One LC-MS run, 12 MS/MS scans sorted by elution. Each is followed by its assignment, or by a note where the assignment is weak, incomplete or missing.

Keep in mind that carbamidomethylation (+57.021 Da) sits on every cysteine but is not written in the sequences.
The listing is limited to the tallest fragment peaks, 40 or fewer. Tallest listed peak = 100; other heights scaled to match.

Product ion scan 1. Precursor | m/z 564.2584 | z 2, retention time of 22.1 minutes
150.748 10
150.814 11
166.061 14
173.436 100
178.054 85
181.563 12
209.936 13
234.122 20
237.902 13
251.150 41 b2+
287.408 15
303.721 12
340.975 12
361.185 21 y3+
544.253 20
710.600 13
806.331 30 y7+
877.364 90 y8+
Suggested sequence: LHAQDSDEGR
Est. probability: 0.85
Protein's organism: Mus musculus; Order not fixed by the main ion series: L1-H2, Q4-D7, E8-R10

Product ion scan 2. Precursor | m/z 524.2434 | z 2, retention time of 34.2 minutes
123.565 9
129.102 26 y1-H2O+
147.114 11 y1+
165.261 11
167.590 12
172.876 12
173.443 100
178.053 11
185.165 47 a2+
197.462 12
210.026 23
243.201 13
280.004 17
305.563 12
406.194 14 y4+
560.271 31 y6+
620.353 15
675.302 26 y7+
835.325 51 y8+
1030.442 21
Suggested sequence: LVCDGPN[Deamidated]GSK
Est. probability: 0.90
Protein's organism: Mus musculus; Order not fixed by the main ion series: L1-V2, G5-P6, N7-S9

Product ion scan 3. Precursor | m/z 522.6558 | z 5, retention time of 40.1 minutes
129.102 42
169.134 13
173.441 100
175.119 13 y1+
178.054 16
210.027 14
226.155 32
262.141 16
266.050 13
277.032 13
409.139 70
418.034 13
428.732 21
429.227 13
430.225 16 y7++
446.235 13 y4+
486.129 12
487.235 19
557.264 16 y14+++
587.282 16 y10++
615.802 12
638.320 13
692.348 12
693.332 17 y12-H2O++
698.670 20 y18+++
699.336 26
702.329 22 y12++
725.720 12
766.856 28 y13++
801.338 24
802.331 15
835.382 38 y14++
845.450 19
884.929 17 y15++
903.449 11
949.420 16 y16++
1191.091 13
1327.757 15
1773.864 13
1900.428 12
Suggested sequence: MASPKPVEVHEETAQDQERPSSR via the M+1 peak
Est. probability: 0.90
Protein's organism: Mus musculus; Order not fixed by the main ion series: M1-K5, P6-V7, E12-T13, A14-D16, Q17-R19, P20-S22

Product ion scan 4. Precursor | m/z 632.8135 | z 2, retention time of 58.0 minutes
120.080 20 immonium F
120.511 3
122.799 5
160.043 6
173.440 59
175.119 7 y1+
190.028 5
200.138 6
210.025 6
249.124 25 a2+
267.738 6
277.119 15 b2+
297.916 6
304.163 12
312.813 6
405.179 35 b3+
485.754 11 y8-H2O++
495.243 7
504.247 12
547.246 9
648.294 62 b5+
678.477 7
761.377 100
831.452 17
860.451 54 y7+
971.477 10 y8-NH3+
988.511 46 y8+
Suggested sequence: EFQDKVDLDR
Est. probability: 0.45

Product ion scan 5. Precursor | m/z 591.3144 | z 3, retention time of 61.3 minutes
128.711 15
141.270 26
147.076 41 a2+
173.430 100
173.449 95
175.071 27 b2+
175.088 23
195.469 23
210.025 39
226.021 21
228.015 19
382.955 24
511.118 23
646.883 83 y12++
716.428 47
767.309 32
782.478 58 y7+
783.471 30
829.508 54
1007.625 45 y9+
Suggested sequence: SSSSMPTSPKPLLQSPK
Est. probability: 0.90
Protein's organism: Mus musculus; Order not fixed by the main ion series: S3-M5, P6-S8, P9-K10, P11-K17

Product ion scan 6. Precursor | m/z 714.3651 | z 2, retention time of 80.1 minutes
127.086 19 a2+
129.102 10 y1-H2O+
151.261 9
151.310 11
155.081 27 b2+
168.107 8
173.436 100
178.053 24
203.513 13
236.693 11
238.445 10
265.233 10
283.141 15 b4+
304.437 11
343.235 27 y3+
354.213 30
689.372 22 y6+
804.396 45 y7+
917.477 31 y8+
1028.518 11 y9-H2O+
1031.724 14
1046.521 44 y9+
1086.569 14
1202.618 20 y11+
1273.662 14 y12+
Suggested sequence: GPAGVELN[Deamidated]SMQPVK
Est. probability: 0.98
Protein's organism: Mus musculus; Order not fixed by the main ion series: G1-P2, S9-Q11, P12-K14

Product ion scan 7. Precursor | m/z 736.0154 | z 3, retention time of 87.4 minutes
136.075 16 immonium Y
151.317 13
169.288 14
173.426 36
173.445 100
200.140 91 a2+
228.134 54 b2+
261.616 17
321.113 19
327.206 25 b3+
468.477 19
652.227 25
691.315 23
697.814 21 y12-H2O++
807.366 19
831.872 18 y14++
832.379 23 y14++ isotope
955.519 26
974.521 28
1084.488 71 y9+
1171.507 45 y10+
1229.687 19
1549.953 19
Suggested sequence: NLVSEYSQLSPHQEMDTAR via the M+1 peak
Est. probability: 0.90
Protein's organism: Mus musculus; Order not fixed by the main ion series: N1-L2, S4-E5, Y6-L9, P11-R19

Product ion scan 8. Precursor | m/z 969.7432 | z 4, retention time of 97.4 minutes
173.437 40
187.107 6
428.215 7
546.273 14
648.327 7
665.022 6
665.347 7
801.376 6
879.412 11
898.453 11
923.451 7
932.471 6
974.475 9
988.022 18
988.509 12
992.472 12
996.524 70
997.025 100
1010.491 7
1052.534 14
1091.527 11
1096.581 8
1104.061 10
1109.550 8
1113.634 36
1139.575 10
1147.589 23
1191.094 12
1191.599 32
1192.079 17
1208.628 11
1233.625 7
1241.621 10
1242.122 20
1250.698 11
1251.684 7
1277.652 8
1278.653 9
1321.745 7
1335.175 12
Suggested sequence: no confident match

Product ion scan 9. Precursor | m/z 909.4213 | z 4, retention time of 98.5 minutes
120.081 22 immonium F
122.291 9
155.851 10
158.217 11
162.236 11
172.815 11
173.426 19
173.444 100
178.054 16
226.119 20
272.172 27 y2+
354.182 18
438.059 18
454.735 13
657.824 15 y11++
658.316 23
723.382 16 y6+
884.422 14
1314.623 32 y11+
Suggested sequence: VSNTLHMSTEESEFPQQVSSTPMFSENTVHPR via the M+1 peak
Est. probability: 0.60

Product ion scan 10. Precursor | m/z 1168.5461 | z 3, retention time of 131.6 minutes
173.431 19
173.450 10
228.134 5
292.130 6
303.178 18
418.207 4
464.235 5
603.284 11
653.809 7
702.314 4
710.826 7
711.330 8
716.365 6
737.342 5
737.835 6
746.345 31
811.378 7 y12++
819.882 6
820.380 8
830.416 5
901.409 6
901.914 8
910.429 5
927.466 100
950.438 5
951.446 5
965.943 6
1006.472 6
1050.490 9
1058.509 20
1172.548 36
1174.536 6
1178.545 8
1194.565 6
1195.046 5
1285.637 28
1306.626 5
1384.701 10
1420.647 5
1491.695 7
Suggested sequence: RLEMAYCQHIGVEFM[Oxidation]FINDLEQCQWIR via the M+1 peak
Est. probability: 0.15
Other contenders: RLEM[Oxidation]AYCQHIGVEFMFINDLEQCQWIR via the M+1 peak, 0.10

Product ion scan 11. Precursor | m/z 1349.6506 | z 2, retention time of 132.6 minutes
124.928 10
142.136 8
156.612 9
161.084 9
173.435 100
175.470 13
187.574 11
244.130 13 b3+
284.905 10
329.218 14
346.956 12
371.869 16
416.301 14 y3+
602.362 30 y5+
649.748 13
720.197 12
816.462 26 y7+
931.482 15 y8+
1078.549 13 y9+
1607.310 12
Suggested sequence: SVGLMNLETNNSDMLFDVDGELRK via the M+1 peak
Est. probability: 0.90
Order not fixed by the main ion series: S1-G3, L4-L15, V18-D19, G20-E21, L22-K24

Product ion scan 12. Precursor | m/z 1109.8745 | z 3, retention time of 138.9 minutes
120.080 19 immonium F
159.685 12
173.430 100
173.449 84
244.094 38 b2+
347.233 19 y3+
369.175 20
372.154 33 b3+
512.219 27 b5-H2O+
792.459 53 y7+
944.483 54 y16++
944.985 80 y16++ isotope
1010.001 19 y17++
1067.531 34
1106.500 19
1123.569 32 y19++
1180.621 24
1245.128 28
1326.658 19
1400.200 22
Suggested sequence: DQQSAFYEILNMPNLNEEQRN[Deamidated]GFIQSLK
Est. probability: 0.65
Other contenders: DQQSAFYEILNMPN[Deamidated]LNEEQRNGFIQSLK, 0.10; DQQSAFYEILNMPNLN[Deamidated]EEQRNGFIQSLK, 0.10
Protein's organism: Staphylococcus aureus

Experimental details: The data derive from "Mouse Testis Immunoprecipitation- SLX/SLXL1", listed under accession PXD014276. The sample is from Mus musculus. Recorded for this sample: material: testis lysate; treatment: SLX/SLXL1 antibody immunoprecipitation. Proteolysis: trypsin. Fragmentation technique: HCD.